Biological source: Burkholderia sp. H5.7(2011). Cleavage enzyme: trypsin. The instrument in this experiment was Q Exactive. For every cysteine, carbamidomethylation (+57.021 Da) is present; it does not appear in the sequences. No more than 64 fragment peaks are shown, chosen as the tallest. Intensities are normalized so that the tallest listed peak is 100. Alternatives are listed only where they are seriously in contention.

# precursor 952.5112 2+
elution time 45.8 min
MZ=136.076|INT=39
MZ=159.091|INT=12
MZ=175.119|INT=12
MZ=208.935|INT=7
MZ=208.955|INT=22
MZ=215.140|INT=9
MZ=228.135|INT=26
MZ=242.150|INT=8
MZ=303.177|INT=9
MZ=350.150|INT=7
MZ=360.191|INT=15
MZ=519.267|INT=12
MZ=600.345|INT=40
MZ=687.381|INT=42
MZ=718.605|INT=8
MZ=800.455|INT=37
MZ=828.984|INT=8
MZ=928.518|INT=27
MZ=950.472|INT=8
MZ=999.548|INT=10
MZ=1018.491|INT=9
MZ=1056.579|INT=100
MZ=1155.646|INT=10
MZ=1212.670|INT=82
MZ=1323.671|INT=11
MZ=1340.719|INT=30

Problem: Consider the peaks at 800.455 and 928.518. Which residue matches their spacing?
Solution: Here the gap is 128.063, a match for glutamine (Q) with its residue mass of 128.059.

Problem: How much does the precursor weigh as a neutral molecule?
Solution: 1903.008 Da. Working: subtract the proton mass 1.00728 from the m/z, then multiply by 2.

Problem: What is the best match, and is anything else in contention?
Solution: {"LTYWQGVGAQLSPTVQR": "99%"}

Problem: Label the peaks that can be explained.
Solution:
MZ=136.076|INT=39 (imm(Y))
MZ=159.091|INT=12 (imm(W))
MZ=175.119|INT=12 (y1)
MZ=208.935|INT=7 (?)
MZ=208.955|INT=22 (?)
MZ=215.140|INT=9 (b2)
MZ=228.135|INT=26 (VQ internal)
MZ=242.150|INT=8 (QL internal)
MZ=303.177|INT=9 (y2)
MZ=350.150|INT=7 (YW internal)
MZ=360.191|INT=15 (b3-18)
MZ=519.267|INT=12 (?)
MZ=600.345|INT=40 (y5)
MZ=687.381|INT=42 (y6)
MZ=718.605|INT=8 (?)
MZ=800.455|INT=37 (y7)
MZ=828.984|INT=8 (?)
MZ=928.518|INT=27 (y8)
MZ=950.472|INT=8 (?)
MZ=999.548|INT=10 (y9)
MZ=1018.491|INT=9 (?)
MZ=1056.579|INT=100 (y10)
MZ=1155.646|INT=10 (y11)
MZ=1212.670|INT=82 (y12)
MZ=1323.671|INT=11 (?)
MZ=1340.719|INT=30 (y13)

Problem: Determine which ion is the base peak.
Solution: For m/z 1056.579, the assignment is y10: the last 10 residues (GAQLSPTVQR), charge 1+.